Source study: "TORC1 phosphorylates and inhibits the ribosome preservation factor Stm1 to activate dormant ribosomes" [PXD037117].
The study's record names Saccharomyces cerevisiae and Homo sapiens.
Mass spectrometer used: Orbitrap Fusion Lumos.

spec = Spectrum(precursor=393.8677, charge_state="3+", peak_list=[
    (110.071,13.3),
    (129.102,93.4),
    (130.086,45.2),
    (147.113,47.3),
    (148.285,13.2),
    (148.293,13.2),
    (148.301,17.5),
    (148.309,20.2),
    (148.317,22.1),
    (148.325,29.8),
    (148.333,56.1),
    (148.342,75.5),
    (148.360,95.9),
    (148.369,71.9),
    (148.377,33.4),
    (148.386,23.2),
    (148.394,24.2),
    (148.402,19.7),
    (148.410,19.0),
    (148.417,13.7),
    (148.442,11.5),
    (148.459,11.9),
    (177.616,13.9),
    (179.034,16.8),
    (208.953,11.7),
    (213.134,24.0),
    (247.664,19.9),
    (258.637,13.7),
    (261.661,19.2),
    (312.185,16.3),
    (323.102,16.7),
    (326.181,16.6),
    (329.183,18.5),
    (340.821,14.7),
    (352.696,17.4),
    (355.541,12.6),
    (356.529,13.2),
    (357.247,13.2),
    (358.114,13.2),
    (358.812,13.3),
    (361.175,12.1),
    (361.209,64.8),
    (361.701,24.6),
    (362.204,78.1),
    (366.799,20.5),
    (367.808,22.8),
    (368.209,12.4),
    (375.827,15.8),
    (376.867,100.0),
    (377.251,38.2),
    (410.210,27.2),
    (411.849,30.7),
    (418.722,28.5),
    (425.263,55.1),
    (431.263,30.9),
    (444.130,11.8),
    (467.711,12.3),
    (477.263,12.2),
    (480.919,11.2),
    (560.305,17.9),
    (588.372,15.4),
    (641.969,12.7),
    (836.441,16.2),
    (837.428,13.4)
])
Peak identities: y1-H2O (129.102), p-H3PO4^3+ (361.209), b4-H3PO4 (425.263), y1 (147.113), y1-NH3 (130.086), y4 (431.263), b8-H3PO4^2+ (418.722), b7-H3PO4^2+ (361.701), b4-H3PO4^2+ (213.134), b5-H3PO4^2+ (261.661), y6^2+ (329.183), y5 (560.305), b6-H3PO4^2+ (326.181), b8-H3PO4 (836.441), b8^2+ (467.711)
Plausible peptides:
* RKAS[Phospho]PEANVK [0.99]
Mods: phosphorylation on S4
Monoisotopic mass: 1178.5809 Da
Mass error: +0.3 ppm
Share of listed intensity explained: 30%
Backbone bonds with an ion: 5 of 9
Residues the ladder does not order: R1-S4, A7-N8